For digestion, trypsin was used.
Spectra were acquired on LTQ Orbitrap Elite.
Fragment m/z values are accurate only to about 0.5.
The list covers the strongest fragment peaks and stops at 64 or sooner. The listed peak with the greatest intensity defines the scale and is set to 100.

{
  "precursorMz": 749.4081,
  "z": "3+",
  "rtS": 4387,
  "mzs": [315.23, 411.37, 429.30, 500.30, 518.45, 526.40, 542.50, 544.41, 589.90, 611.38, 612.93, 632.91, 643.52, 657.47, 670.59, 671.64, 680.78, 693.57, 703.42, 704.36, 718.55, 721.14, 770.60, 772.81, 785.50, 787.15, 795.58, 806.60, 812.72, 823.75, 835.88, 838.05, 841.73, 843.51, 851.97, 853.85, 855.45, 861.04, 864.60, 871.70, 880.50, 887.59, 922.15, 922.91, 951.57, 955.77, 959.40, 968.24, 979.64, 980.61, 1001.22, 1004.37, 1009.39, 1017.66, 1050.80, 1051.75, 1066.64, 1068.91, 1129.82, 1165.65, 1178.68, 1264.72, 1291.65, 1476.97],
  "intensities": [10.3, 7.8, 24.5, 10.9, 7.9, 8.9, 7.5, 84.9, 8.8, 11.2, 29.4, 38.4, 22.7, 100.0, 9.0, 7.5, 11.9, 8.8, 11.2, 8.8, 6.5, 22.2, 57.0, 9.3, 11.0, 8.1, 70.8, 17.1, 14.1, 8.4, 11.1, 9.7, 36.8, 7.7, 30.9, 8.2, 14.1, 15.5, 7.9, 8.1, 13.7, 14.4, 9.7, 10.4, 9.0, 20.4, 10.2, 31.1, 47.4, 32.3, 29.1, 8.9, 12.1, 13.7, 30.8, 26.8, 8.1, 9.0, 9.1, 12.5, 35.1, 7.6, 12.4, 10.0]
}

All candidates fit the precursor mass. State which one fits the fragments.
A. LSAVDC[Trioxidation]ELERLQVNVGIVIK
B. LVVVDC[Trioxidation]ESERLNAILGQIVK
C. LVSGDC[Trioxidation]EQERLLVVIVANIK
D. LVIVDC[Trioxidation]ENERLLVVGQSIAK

The answer is B, LVVVDC[Trioxidation]ESERLNAILGQIVK. How many b and y ions does each candidate match? 6 for A, 26 for B, 14 for C and 5 for D.

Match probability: 0.90
Explained peaks:
mz,ion
544.41,y5
657.47,y6
770.60,y7
841.73,y8
955.77,y9
1068.91,y10
721.14,y13++
785.50,y14++
861.04,y15++
968.24,y17++
1017.66,y18++
411.37,b4
806.60,b7
1178.68,b10
589.90,b10++
1291.65,b11
703.42,b12++
1476.97,b13
795.58,b14++
851.97,b15++
880.50,b16++
1001.22,b18++
1050.80,b19++
823.75,y8-H2O
871.70,b16-H2O++
526.40,b5 or y5-H2O
612.93,y11++ or y16+++